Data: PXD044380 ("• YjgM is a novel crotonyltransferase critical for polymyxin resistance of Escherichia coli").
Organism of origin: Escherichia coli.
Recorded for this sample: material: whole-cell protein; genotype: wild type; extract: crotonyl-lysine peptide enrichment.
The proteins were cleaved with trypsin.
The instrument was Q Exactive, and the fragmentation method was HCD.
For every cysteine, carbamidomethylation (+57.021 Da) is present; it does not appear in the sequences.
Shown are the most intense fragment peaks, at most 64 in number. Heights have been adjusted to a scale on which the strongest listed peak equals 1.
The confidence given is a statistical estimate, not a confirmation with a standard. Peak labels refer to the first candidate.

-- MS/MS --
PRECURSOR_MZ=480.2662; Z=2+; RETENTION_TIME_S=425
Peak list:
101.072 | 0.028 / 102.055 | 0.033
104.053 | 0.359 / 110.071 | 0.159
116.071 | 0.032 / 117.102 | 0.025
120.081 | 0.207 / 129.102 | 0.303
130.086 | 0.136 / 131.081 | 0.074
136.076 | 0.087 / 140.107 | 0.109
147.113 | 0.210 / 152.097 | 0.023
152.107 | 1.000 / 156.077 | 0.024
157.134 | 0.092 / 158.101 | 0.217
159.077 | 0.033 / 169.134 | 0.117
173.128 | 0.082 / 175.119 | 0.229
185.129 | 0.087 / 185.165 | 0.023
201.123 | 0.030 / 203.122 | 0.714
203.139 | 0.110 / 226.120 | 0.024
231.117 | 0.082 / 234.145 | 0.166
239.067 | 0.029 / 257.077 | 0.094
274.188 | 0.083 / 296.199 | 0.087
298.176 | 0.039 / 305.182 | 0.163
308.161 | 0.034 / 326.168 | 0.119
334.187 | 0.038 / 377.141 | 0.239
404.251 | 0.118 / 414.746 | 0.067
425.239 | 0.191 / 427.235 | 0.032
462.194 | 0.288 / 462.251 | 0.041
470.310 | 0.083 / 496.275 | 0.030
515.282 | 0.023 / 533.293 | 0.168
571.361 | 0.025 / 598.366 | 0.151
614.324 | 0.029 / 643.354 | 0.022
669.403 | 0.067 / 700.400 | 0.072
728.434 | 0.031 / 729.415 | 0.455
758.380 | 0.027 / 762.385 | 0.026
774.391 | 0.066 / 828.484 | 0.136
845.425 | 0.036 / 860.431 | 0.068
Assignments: 147.113 = y1 +K, 234.145 = y2 +S, 305.182 = y3 +A, 404.251 = y4 +V, 533.293 = y5 +E, 729.415 = y6 +K[+68.0262], 828.484 = y7 +V, 414.746 = y7 2+, 231.117 = b2 +MV, 427.235 = b3 +K[+68.0262], 129.102 = y1-H2O, 130.086 = y1-NH3, 515.282 = y5-H2O, 203.122 = a2, 425.239 = internal VK[+68.0262]E, 496.275 = internal K[+68.0262]EVA, 102.055 = E immonium, 104.053 = M immonium
Hits:
1) MVK[+68.0262]EVASK (strong)
Mods: crotonylation on K3
Error: +2.2 ppm
Explained intensity: 42%
Bonds covered: 7 of 7
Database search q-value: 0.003
Protein: Chaperonin GroEL (groEL, P0A6F7)
Neutral mass: 958.518 Da
Order not fixed by the main ion series: none